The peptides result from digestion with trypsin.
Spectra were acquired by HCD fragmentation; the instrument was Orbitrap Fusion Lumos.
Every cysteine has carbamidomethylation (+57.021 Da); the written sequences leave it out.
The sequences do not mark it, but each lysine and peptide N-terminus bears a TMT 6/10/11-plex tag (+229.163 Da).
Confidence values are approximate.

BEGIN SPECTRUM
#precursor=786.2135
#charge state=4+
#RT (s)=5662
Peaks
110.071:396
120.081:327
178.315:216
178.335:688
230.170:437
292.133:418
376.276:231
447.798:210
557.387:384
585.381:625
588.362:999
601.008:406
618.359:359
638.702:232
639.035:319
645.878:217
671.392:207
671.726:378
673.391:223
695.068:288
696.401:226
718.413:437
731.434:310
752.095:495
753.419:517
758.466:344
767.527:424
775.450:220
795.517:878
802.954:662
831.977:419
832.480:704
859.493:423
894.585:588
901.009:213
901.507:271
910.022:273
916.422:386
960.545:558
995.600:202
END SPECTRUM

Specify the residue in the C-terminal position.
Lysine, written K.

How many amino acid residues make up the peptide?
A total of 23 residues.

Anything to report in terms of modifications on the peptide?
Yes. On the peptide: deamidation on N16.

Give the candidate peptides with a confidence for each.
LLEPLVTQVTTLVNTN[Deamidated]SKGPSNK
Posterior probability: 0.95

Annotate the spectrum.
588.362 -> y7++, 795.517 -> b5, 802.954 -> y11++, 585.381 -> b3, 894.585 -> b6, 960.545 -> y14++, 753.419 -> y10++, 230.170 -> cleaved tag, 767.527 -> a5, 859.493 -> y12++, 557.387 -> a3, 910.022 -> y13++, 901.507 -> y13-NH3++, 376.276 -> y1, 696.401 -> y9++, 645.878 -> y8++, 901.009 -> y13-H2O++